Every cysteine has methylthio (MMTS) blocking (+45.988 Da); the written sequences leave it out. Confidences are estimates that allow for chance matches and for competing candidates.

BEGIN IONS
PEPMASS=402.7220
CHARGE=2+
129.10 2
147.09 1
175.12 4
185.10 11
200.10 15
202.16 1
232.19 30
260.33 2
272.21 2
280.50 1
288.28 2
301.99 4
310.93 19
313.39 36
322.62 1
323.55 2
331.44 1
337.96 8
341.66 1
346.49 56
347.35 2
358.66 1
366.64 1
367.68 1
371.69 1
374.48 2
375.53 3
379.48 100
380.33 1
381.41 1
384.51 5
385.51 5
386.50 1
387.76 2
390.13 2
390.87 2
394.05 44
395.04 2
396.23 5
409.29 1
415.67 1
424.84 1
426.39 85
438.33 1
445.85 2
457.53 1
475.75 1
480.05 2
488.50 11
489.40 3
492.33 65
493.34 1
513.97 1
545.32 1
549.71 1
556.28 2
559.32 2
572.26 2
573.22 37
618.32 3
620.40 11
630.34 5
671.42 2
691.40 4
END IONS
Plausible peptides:
* [Acetyl]-AAQIFGR, 0.99
Modifications: acetylation on the N-terminus; Monoisotopic mass: 803.4290 Da; Protein: Prohibitin (BEMITA_LOCUS8587, A0A9P0AEE0); Residues: 2-8; Neutral mass: 803.429 Da
Peak identities: {"175.12": "y_1", "185.10": "b_2", "232.19": "y_2", "310.93": "y_5++", "313.39": "b_3", "346.49": "y_6++", "394.05": "parent-H2O++", "426.39": "b_4", "492.33": "y_4", "493.34": "y_4 M+1", "573.22": "b_5", "620.40": "y_5", "630.34": "b_6", "691.40": "y_6"}

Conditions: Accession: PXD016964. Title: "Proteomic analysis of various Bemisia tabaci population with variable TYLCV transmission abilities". The sample was taken from Bemisia tabaci. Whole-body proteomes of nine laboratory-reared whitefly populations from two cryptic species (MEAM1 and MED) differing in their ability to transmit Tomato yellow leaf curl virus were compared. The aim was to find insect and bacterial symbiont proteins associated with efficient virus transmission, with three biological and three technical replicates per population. Sample details: material: whole adult insects; medium: cotton seedlings. Digest: trypsin. Recorded on LTQ Orbitrap Velos. Expect fragment mass errors of up to 0.5 m/z.